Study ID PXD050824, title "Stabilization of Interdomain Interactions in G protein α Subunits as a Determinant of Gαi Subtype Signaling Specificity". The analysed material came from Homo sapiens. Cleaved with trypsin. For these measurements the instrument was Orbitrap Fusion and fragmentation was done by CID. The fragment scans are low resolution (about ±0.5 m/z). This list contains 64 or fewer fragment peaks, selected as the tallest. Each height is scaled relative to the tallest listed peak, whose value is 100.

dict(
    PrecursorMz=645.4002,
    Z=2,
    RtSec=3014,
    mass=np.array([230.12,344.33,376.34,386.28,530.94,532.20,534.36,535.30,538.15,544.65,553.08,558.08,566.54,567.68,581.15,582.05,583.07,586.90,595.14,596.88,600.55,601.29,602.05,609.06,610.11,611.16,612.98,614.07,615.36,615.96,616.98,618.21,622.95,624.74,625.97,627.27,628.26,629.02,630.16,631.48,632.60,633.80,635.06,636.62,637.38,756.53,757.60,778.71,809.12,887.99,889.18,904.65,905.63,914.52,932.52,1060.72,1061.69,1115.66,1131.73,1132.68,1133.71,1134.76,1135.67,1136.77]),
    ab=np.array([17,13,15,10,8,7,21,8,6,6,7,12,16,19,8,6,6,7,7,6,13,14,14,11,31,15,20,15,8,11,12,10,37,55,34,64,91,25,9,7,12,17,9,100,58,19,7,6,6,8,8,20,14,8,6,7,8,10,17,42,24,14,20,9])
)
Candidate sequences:
- (tmt)-RIQESAK(tmt), probability 0.75
Observed mass: 1288.786 Da
Fragment matches: 376.34 y1, 386.28 b1, 534.36 y3, 535.30 y3 isotope, 627.27 b3, 636.62 p-H2O 2+, 756.53 b4, 757.60 b4 isotope, 904.65 y6, 905.63 y6 isotope, 914.52 b6